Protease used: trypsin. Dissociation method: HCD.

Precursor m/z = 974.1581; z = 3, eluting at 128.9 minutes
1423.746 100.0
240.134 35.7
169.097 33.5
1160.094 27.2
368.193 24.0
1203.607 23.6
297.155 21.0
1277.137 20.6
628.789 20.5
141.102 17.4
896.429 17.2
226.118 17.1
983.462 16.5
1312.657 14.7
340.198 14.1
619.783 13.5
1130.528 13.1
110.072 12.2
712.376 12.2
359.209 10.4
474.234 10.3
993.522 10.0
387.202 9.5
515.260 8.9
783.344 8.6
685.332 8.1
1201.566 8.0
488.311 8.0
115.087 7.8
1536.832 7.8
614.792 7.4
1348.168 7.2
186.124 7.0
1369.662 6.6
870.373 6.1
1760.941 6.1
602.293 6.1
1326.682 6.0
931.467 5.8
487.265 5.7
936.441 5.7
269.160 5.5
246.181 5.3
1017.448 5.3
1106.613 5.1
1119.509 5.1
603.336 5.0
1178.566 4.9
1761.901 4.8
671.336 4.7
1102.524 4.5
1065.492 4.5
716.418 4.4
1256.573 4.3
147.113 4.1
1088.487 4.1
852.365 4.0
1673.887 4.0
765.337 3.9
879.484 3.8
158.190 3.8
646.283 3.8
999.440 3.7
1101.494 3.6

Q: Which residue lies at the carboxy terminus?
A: It is lysine (K).

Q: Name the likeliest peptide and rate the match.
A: GAPAAFSPTC(cam)TVSHIPGYINYLDELVK [confident, 99%]

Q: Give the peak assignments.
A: imm(H) (110.07), int. AP-CO (141.10), y1 (147.11), int. AP (169.10), b3 (226.12), int. APA (240.13), y2 (246.18), a4 (269.16), b4 (297.16), a5 (340.20), b5 (368.19), int. PAAF (387.20), int. PAAFS (474.23), a6 (487.27), y4 (488.31), b6 (515.26), b7 (602.29), y5 (603.34), int. PTC(cam)TVS (646.28), y12²⁺ (712.38), y6 (716.42), y7 (879.48), y25³⁺ (931.47), y8 (993.52), y9 (1106.61), y20²⁺ (1160.09), y21²⁺ (1203.61), y22²⁺ (1277.14), y23²⁺ (1312.66), y11 (1326.68), y24²⁺ (1348.17), y12 (1423.75), y13 (1536.83), y14 (1673.89)